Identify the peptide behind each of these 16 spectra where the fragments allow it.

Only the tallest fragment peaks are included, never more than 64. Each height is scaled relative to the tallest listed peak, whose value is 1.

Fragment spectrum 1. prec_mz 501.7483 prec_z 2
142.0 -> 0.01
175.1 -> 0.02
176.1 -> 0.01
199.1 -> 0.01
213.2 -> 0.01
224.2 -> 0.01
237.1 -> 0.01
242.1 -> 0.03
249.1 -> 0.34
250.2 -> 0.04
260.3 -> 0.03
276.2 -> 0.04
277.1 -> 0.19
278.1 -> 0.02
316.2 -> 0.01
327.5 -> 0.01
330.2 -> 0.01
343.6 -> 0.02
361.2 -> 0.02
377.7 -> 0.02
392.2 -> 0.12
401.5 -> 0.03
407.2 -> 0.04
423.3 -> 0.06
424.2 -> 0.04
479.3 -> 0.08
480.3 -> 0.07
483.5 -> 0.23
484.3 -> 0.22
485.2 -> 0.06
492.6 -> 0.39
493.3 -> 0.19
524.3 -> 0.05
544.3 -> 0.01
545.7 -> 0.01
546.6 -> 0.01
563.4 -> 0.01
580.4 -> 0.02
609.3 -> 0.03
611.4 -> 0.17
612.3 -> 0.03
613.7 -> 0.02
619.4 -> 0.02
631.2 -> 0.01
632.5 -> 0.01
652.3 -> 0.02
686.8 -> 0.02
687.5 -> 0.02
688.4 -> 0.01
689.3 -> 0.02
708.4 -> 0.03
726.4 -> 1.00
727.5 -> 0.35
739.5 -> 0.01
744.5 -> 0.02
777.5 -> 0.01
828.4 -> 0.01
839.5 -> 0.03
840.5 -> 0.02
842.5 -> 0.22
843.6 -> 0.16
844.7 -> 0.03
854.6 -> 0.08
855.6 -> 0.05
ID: IYDSTTFR (99%)
Calculated monoisotopic mass: 1001.4818 Da; Mass error: +0.2 ppm; Matched intensity: 58%; Backbone bonds with an ion: 5 of 7; Taxon: Homo sapiens
Ion assignments:
mz,ion
175.1,y1
249.1,a2
277.1,b2
392.2,b3
423.3,y3
479.3,b4
492.6,parent-H2O(2+)
524.3,y4
580.4,b5
611.4,y5
612.3,y5 13C
708.4,y6-H2O
726.4,y6
727.5,y6 13C

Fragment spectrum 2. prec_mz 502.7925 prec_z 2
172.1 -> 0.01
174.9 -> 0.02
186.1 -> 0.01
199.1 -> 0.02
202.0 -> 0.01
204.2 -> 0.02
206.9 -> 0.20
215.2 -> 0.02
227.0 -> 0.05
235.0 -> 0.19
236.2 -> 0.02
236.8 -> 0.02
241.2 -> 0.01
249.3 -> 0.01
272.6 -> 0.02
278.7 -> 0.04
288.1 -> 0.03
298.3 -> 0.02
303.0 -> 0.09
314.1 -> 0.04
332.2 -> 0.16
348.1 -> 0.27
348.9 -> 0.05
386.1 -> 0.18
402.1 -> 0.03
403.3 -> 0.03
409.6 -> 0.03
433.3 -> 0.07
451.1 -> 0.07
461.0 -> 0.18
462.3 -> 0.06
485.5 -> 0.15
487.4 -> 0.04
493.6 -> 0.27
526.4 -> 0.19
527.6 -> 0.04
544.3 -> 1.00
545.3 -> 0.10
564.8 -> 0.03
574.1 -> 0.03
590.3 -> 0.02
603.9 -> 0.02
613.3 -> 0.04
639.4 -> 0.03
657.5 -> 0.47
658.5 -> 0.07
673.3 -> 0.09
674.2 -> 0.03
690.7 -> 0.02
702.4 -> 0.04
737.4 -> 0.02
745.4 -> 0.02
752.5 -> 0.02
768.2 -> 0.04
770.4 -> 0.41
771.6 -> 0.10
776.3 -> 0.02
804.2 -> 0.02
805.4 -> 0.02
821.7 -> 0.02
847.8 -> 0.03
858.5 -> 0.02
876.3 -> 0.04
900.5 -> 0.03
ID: AYLLPDKGK (99%)
Calculated monoisotopic mass: 1003.5702 Da; Mass error: +0.2 ppm; Matched intensity: 70%; Backbone bonds with an ion: 5 of 8; Taxon: Homo sapiens
Ion assignments:
mz,ion
204.2,y2
206.9,a2
235.0,b2
272.6,y5(2+)
314.1,y3-H2O
332.2,y3
348.1,b3
386.1,y7(2+)
433.3,a4
461.0,b4
493.6,parent-H2O(2+)
544.3,y5
545.3,y5 13C
639.4,y6-H2O
657.5,y6
658.5,y6 13C
673.3,b6
674.2,b6 13C
770.4,y7

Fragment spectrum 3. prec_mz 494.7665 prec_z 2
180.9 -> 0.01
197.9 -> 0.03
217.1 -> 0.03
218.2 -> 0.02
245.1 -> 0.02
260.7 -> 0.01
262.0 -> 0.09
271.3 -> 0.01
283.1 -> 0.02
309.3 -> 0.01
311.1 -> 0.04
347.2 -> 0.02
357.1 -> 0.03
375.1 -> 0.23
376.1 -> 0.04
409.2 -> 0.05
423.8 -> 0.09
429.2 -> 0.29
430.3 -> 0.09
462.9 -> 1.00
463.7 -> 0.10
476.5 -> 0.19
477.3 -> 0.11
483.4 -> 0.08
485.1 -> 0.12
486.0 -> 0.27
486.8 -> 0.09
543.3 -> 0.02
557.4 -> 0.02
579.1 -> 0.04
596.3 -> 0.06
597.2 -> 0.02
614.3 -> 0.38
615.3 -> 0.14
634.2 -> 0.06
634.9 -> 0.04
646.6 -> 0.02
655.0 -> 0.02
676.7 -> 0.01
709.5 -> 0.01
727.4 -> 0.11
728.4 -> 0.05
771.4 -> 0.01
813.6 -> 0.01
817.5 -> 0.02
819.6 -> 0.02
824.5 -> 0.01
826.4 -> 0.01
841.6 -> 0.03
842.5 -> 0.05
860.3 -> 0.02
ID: M[+15.9949]NIGKPNAK (99%)
Calculated monoisotopic mass: 987.5172 Da; Mass error: +1.3 ppm; Matched intensity: 44%; Backbone bonds with an ion: 5 of 8; Taxon: Homo sapiens
Ion assignments:
mz,ion
245.1,b2-NH3
262.0,b2
347.2,a3
357.1,b3-H2O
375.1,b3
376.1,b3 13C
429.2,y4
430.3,y4 13C
486.0,parent-H2O(2+)
543.3,b5-NH3
596.3,y6-H2O
614.3,y6
615.3,y6 13C
727.4,y7
728.4,y7 13C
771.4,b7
842.5,b8

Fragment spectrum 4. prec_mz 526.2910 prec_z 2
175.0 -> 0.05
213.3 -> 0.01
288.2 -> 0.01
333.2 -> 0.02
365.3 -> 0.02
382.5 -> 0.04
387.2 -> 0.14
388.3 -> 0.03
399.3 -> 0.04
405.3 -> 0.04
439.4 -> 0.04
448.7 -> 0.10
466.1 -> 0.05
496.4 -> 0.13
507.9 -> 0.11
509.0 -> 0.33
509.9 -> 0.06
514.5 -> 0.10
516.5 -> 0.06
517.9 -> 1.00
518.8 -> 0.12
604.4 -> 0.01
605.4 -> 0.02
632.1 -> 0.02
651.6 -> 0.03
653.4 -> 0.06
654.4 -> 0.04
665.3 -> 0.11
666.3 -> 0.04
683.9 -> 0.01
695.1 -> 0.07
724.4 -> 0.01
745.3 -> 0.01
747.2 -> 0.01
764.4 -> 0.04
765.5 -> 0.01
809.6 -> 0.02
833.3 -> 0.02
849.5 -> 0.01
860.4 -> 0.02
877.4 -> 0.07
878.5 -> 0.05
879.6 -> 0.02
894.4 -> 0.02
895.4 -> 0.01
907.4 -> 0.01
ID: NQRHEVLR (99%)
Calculated monoisotopic mass: 1050.5683 Da; Mass error: -0.8 ppm; Matched intensity: 23%; Backbone bonds with an ion: 6 of 7; Taxon: Homo sapiens
Ion assignments:
mz,ion
175.0,y1
387.2,y3
388.3,y3 13C
399.3,b3
405.3,y6(2+)
516.5,y4
653.4,y5
665.3,b5
666.3,b5 13C
764.4,b6
765.5,b6 13C
877.4,b7
878.5,b7 13C

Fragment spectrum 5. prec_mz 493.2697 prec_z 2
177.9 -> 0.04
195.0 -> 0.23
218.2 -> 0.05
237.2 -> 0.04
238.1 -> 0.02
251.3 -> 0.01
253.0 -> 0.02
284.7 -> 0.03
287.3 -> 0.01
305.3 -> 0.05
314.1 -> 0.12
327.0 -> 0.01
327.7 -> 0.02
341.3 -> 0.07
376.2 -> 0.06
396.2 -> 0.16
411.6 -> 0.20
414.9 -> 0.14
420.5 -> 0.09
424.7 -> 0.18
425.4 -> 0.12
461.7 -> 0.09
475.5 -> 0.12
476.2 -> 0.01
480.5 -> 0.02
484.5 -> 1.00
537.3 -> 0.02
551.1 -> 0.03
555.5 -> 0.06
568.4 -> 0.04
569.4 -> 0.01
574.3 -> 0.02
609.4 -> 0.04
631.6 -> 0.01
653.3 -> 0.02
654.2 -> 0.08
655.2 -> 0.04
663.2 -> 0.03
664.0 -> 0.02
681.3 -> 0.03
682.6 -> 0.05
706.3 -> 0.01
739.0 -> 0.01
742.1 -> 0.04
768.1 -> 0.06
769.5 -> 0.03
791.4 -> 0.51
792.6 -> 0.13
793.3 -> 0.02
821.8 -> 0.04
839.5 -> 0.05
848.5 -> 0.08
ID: HGHVHLSAK (99%)
Calculated monoisotopic mass: 984.5253 Da; Mass error: -0.5 ppm; Matched intensity: 64%; Backbone bonds with an ion: 7 of 8; Taxon: Homo sapiens
Ion assignments:
mz,ion
195.0,b2
218.2,y2
305.3,y3
314.1,b3-H2O
396.2,y7(2+)
420.5,b8(2+)
424.7,y8(2+)
484.5,parent-H2O(2+)
555.5,y5
568.4,b5
569.4,b5 13C
681.3,b6
791.4,y7
792.6,y7 13C
839.5,b8
848.5,y8

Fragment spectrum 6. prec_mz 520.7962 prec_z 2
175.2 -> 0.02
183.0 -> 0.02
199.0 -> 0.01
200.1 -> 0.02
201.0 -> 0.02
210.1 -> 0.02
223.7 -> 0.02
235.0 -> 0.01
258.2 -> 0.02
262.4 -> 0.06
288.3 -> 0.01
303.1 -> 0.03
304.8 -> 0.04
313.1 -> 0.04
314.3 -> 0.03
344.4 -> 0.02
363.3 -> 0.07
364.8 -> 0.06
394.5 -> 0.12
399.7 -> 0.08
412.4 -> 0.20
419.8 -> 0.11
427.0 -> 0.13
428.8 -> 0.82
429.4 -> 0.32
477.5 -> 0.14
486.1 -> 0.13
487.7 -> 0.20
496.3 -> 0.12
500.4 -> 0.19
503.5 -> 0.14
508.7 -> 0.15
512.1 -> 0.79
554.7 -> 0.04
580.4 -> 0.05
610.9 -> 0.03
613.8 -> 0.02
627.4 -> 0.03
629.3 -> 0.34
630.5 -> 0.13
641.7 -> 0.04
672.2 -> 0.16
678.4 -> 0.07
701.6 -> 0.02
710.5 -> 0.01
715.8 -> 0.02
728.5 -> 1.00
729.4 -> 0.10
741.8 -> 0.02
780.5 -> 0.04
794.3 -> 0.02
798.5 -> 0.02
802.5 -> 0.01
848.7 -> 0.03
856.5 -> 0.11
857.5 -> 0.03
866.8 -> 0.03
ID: ALKVEHTSR (99%)
Calculated monoisotopic mass: 1039.5774 Da; Mass error: +0.4 ppm; Matched intensity: 62%; Backbone bonds with an ion: 6 of 8; Taxon: Homo sapiens
Ion assignments:
mz,ion
175.2,y1
363.3,y3
364.8,y6(2+)
412.4,b4
419.8,y7-H2O(2+)
428.8,y7(2+)
500.4,y4
512.1,parent-H2O(2+)
629.3,y5
630.5,y5 13C
678.4,b6
710.5,y6-H2O
728.5,y6
729.4,y6 13C
856.5,y7
857.5,y7 13C

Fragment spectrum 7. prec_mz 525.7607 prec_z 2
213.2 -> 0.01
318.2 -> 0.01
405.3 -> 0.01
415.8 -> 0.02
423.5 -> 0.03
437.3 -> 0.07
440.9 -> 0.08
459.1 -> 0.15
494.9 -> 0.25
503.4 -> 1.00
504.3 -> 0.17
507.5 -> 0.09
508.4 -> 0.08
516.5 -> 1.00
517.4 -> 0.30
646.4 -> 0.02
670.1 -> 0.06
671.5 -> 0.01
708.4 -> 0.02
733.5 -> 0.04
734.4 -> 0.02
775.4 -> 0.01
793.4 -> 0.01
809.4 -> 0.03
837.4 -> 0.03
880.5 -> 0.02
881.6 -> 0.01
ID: GLM[+15.9949]SQLEEK (99%)
Calculated monoisotopic mass: 1049.5063 Da; Mass error: +0.5 ppm; Matched intensity: 33%; Backbone bonds with an ion: 3 of 8; Taxon: Homo sapiens
Ion assignments:
mz,ion
440.9,y7(2+)
516.5,parent-H2O(2+)
733.5,y6
734.4,y6 13C
775.4,b7
880.5,y7
881.6,y7 13C

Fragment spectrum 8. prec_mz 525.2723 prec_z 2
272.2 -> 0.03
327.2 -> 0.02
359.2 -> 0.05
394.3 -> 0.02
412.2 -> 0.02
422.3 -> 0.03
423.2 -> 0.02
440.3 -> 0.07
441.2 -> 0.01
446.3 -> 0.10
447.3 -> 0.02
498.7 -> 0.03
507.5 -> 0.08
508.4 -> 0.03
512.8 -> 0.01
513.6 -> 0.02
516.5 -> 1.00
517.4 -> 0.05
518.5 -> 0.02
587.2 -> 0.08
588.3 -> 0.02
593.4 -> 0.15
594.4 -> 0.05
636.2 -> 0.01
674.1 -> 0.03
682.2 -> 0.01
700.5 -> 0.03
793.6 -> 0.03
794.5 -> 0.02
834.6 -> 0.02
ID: QQSLFSSPR (99%)
Calculated monoisotopic mass: 1048.5302 Da; Mass error: -0.1 ppm; Matched intensity: 79%; Backbone bonds with an ion: 5 of 8; Taxon: Homo sapiens
Ion assignments:
mz,ion
272.2,y2
327.2,b3-NH3
359.2,y3
440.3,b4-NH3
441.2,b4-NH3 13C
446.3,y4
447.3,y4 13C
516.5,parent-H2O(2+)
587.2,b5-NH3
588.3,b5-NH3 13C
593.4,y5
594.4,y5 13C
793.6,y7
794.5,y7 13C

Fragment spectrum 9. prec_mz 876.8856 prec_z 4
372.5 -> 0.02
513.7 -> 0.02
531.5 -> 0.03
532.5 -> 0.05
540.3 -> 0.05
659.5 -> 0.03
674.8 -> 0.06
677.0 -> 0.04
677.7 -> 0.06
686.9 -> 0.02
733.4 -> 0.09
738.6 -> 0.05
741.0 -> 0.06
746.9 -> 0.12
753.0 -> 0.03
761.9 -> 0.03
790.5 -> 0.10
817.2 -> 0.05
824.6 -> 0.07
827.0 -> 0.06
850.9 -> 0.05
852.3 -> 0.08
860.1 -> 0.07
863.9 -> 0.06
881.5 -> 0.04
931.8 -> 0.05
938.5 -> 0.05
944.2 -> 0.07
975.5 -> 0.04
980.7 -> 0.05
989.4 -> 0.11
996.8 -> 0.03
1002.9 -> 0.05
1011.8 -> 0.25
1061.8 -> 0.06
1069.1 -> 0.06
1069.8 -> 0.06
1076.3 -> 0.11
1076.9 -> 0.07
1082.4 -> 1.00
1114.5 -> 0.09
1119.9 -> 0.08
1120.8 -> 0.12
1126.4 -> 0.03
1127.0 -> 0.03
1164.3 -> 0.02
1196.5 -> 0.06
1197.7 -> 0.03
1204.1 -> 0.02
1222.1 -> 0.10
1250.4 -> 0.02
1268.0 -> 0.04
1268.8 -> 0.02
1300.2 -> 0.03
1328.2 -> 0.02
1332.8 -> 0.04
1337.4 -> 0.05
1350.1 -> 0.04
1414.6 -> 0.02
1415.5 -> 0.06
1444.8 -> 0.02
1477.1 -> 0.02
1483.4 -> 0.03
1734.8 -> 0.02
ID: FGTEELFKDEATDGGGDNKEGEDSSVIHYDDK (90%)
Calculated monoisotopic mass: 3503.5125 Da; Mass error: +0.2 ppm; Matched intensity: 22%; Backbone bonds with an ion: 8 of 31; Taxon: Homo sapiens
Ion assignments:
mz,ion
532.5,y9(2+)
540.3,y4
733.4,b13-H2O(2+) or b21(3+)
746.9,y21(3+)
790.5,y6
824.6,b7
989.4,b28(3+)
1011.8,y19(2+)
1069.1,y20(2+)
1164.3,b22(2+)
1483.4,b28(2+)

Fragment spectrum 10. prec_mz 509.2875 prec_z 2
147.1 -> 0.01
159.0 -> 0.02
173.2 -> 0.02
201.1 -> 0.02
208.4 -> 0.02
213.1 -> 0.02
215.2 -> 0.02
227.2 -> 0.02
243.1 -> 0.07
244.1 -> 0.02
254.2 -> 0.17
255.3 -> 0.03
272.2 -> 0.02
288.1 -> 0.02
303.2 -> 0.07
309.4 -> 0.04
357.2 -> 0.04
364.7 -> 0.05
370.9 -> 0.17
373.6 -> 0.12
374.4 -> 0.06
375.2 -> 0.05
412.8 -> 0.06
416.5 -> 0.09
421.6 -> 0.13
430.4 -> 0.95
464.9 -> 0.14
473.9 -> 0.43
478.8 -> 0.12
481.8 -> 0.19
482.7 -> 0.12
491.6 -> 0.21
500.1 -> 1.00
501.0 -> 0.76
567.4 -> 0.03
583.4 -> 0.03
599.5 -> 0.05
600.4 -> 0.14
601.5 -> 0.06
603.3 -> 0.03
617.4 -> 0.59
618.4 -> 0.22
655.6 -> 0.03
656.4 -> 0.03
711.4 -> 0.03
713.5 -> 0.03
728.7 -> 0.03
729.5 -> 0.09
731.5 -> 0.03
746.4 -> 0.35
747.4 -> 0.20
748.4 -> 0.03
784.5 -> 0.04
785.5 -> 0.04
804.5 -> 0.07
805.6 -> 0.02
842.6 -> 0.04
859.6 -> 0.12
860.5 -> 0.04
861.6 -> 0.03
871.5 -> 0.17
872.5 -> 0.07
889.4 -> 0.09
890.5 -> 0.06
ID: none found

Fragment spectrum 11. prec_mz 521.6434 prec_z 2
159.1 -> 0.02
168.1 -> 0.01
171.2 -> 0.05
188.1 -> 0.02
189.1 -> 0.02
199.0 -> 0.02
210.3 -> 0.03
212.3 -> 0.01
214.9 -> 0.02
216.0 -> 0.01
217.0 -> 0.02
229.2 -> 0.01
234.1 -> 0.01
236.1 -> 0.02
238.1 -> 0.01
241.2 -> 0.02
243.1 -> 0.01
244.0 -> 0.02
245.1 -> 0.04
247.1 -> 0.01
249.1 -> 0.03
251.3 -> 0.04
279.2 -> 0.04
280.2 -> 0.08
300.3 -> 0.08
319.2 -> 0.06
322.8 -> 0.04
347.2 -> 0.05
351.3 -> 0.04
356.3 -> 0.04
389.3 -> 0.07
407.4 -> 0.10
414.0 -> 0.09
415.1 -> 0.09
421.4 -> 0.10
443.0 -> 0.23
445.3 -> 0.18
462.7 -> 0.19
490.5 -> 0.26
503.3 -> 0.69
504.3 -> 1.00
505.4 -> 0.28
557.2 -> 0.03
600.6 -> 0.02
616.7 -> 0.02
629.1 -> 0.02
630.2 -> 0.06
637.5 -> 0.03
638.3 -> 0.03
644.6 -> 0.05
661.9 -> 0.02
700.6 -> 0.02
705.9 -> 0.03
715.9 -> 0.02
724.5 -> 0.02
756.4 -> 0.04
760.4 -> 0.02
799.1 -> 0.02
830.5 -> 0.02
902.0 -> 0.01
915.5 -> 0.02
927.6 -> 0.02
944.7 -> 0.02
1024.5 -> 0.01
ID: no reliable match

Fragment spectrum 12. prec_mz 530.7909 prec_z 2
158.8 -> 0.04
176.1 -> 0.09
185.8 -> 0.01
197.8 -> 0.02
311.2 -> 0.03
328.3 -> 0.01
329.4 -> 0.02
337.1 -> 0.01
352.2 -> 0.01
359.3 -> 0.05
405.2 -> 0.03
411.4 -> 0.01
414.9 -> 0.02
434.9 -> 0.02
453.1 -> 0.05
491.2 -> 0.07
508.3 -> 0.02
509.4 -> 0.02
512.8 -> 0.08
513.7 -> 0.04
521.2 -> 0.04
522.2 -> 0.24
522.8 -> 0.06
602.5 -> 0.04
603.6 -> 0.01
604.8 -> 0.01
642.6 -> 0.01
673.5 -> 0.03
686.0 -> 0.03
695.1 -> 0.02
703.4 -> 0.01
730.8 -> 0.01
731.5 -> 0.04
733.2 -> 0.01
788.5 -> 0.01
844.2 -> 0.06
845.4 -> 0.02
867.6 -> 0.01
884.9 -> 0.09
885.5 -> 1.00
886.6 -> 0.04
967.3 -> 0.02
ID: unidentified

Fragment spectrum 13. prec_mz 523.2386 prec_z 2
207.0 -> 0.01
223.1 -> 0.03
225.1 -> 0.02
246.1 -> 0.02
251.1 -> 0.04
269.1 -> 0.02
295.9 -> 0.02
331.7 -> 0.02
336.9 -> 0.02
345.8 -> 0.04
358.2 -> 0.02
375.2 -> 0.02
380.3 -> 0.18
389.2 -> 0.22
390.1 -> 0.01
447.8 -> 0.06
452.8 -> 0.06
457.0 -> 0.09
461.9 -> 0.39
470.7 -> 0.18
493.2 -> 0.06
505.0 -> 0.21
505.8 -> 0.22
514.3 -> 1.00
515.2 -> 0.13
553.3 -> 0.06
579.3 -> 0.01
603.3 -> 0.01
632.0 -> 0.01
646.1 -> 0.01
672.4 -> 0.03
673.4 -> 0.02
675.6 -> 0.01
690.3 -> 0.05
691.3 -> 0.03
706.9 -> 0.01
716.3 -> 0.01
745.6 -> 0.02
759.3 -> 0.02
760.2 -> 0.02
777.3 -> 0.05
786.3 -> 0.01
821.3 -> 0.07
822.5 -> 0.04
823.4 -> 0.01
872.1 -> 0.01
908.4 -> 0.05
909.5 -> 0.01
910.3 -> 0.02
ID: HSTVQHSYS (90%)
Calculated monoisotopic mass: 1044.4625 Da; Mass error: +0.2 ppm; Matched intensity: 71%; Backbone bonds with an ion: 6 of 8; Taxon: Homo sapiens
Ion assignments:
mz,ion
225.1,b2
251.1,y2-H2O
269.1,y2
345.8,b6(2+)
380.3,b7-H2O(2+)
389.2,b7(2+)
461.9,b8-H2O(2+)
470.7,b8(2+)
493.2,y4
514.3,parent-H2O(2+)
553.3,b5
672.4,b6-H2O
673.4,b6-H2O 13C
690.3,b6
691.3,b6 13C
759.3,b7-H2O
777.3,b7
821.3,y7
822.5,y7 13C
908.4,y8
909.5,y8 13C

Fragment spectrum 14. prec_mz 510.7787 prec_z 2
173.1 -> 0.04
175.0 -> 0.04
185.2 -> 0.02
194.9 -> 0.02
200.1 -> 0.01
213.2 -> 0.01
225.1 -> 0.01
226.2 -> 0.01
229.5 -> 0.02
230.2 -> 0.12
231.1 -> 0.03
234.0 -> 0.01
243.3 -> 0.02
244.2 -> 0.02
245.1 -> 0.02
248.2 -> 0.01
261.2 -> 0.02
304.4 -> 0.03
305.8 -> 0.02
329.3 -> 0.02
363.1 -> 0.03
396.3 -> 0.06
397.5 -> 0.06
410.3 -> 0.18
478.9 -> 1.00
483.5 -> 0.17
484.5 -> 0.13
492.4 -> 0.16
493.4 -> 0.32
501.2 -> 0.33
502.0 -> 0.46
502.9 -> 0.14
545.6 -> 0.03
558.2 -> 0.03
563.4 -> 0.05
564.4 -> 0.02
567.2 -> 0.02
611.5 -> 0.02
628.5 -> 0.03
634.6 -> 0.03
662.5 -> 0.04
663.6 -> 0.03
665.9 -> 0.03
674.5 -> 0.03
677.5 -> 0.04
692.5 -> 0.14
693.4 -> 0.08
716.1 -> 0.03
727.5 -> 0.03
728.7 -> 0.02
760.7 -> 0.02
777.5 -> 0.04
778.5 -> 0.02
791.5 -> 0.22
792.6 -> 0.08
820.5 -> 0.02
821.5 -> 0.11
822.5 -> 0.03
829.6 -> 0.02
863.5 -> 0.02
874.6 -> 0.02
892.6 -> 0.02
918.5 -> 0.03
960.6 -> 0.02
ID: unidentified

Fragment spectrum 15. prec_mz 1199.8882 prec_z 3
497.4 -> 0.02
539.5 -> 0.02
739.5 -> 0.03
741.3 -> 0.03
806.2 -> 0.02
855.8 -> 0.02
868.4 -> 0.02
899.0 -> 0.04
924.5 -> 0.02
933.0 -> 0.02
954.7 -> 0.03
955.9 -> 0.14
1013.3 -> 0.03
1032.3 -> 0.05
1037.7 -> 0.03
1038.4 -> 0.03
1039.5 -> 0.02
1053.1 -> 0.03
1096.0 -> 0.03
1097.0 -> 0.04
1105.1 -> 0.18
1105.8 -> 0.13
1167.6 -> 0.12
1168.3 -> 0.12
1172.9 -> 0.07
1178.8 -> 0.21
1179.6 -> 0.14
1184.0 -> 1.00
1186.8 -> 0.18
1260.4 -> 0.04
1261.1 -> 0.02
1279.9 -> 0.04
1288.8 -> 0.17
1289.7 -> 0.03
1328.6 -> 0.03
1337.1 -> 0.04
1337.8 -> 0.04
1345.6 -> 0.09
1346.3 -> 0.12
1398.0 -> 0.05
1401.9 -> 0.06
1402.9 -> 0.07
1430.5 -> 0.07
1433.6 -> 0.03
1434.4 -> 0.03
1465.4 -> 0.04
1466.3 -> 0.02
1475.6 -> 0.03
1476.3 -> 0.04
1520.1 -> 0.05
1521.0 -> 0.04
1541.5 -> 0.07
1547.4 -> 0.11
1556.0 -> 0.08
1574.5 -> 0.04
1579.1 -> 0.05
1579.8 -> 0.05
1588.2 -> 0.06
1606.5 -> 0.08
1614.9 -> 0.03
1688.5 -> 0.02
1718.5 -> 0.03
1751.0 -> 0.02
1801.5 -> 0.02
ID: SVSLTC[+57.0215]M[+15.9949]INGFYPSDISVEWEKNGKAEDNYK (99%)
Calculated monoisotopic mass: 3596.6440 Da; Mass error: -0.3 ppm; Matched intensity: 28%; Backbone bonds with an ion: 15 of 30
Ion assignments:
mz,ion
739.5,y6
741.3,y12(2+)
899.0,y15(2+)
924.5,y8
955.9,y16(2+)
1013.3,y17(2+)
1038.4,y9
1096.0,y19-H2O(2+)
1105.1,y19(2+)
1186.8,y20(2+)
1260.4,y21(2+)
1288.8,y22(2+)
1328.6,b23-H2O(2+)
1337.8,b23(2+)
1345.6,y23(2+)
1430.5,b25(2+)
1475.6,y25(2+)
1556.0,y26(2+)
1606.5,y27(2+)

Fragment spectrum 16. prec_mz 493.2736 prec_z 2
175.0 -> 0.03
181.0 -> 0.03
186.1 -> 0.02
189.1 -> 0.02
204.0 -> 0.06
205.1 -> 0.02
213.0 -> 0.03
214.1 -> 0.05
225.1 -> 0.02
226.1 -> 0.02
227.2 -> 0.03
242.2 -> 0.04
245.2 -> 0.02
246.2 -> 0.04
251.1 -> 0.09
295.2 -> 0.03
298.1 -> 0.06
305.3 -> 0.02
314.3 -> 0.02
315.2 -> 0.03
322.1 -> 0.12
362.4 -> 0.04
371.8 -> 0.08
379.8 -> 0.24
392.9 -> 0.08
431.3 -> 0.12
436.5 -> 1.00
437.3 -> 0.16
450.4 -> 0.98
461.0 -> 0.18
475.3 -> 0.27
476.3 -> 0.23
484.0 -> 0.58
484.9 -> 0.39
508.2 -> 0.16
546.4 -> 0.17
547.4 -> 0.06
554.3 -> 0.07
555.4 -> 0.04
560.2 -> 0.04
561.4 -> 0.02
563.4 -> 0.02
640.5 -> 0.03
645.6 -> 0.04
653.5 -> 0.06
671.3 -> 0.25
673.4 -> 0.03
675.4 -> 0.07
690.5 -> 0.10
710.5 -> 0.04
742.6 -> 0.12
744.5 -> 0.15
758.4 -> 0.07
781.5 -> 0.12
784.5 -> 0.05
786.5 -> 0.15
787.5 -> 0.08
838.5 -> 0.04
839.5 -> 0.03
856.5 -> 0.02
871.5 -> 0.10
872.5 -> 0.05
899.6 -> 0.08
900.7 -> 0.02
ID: not identified

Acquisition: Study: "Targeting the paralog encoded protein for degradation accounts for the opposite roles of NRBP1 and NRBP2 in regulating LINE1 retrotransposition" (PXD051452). The sample was prepared from Homo sapiens. CHAPS lysis, anti-NRBP1/2 or IgG immunoprecipitation on Protein G Dynabeads, 4–12% Bis-Tris gel, in-gel trypsin digestion; nanoLC C18 on LTQ Orbitrap XL (TOP5) or Orbitrap Elite (TOP25), data-dependent acquisition. Digestion: trypsin. Fragment tolerance: 0.5 m/z.